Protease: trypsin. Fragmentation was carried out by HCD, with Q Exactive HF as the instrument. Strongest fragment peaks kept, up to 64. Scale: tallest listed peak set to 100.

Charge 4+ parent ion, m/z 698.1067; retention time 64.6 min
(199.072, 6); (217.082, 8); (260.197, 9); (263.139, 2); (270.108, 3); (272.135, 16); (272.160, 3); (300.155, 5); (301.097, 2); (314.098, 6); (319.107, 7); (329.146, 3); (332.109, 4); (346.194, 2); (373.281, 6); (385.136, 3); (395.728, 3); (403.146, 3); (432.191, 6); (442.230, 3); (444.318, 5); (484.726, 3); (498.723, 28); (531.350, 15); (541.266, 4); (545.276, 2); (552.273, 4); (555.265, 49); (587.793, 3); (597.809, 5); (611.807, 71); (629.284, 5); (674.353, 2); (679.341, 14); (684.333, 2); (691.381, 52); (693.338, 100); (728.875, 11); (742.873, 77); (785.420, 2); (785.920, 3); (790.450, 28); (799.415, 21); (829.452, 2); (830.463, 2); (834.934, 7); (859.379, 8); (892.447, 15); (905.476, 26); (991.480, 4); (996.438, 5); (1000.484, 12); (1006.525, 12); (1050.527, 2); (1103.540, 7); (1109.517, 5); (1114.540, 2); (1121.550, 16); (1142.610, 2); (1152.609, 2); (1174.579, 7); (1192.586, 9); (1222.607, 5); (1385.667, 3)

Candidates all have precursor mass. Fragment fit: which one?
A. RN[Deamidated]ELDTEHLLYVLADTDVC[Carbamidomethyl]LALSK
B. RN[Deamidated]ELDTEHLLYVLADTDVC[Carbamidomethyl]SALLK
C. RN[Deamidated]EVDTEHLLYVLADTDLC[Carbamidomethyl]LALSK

Best fit: B

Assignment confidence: 0.98
Peak identities: 693.34 is b11²⁺, 742.87 is b12²⁺, 611.81 is b10²⁺, 691.38 is y6, 555.27 is b9²⁺, 498.72 is b8²⁺, 790.45 is y7, 905.48 is y8, 799.42 is b13²⁺, 1121.55 is y10, 272.14 is b2, 531.35 is y5, 892.45 is b15²⁺, 1000.48 is b17²⁺, 1006.53 is y9, 1192.59 is y11, 260.20 is y2, 217.08 is internal DT, 859.38 is b7, 834.93 is b14²⁺, 319.11 is internal C[Carbamidomethyl]SA, 1174.58 is y11-H2O, 1103.54 is y10-H2O, 373.28 is y3, 432.19 is internal C[Carbamidomethyl]SAL, 199.07 is internal DT-H2O, 314.10 is internal DTD-H2O, 300.16 is internal LAD, 444.32 is y4, 629.28 is b5, 1109.52 is b9, 1222.61 is b10, 996.44 is b8, 552.27 is y10-H2O²⁺, 991.48 is b17-H2O²⁺, 332.11 is internal DTD, 395.73 is y7²⁺, 587.79 is y11-H2O²⁺, 1385.67 is b11, 272.16 is internal SAL, 403.15 is internal ADTD, 301.10 is internal C[Carbamidomethyl]SA-H2O, 346.19 is y6²⁺, 684.33 is b11-H2O²⁺, 263.14 is internal YV, 674.35 is y6-NH3